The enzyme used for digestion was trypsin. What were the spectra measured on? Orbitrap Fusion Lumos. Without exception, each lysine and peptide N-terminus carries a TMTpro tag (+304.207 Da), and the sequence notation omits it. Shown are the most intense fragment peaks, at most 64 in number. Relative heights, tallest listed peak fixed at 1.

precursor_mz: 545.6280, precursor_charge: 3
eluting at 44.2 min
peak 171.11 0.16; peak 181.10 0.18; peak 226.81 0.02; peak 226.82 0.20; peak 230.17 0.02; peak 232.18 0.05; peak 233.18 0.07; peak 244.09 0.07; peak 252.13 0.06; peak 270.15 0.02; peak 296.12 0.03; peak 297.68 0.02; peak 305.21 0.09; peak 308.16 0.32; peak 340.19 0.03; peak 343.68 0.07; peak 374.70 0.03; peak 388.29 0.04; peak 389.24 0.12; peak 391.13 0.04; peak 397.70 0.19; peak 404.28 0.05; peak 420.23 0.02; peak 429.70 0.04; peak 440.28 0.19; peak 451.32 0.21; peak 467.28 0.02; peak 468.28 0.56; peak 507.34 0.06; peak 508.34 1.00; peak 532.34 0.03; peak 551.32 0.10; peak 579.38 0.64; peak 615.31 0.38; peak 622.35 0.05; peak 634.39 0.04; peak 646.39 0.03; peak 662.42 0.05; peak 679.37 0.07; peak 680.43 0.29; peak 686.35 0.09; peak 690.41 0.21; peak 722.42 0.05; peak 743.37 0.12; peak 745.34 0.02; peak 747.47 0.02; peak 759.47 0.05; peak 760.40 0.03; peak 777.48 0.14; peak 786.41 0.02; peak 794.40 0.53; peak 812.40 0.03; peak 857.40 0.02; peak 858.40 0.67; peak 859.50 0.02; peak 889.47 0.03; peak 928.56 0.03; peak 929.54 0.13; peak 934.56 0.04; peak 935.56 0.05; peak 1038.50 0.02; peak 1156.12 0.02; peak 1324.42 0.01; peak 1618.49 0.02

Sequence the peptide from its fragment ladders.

Precursor neutral mass is 1633.862 Da (m/z 545.6280, charge state 3+).

Here is the y series, read from the C-terminus and starting from water plus a proton (19.018):
y1 451.32: +432.30 = K(+304.21)
y2 508.34: +57.02 = G
y3 579.38: +71.04 = A
y4 680.43: +101.05 = T
y5 777.48: +97.05 = P
From the last y ion to the whole peptide (MH+): 857.39 = a gap that this step does not resolve

b series, reading in from the N-terminus, initial value a proton (1.007):
b1 468.28: +467.27 = Y with the terminal +304.21
b2 615.31: +147.03 = M(+15.99)
b3 686.35: +71.04 = A
b4 743.37: +57.02 = G
b5 858.40: +115.03 = D

The spectrum matches YM(+15.99)AGDPTAGK, whose calculated mass is 1633.863 Da.

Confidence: 0.99
Fragment annotation:
508.34,y2
858.40,b5
579.38,y3
468.28,b1
794.40,b5-CH4SO
615.31,b2
680.43,y4
451.32,y1
440.28,a1
777.48,y5
743.37,b4
389.24,y5++
551.32,b2-CH4SO
686.35,b3
305.21,whole tag
244.09,internal-AGD
679.37,b4-CH4SO
252.13,internal-PTA-H2O
759.47,y5-H2O
622.35,b3-CH4SO
662.42,y4-H2O
391.13,internal-M(+15.99)AGD
270.15,internal-PTA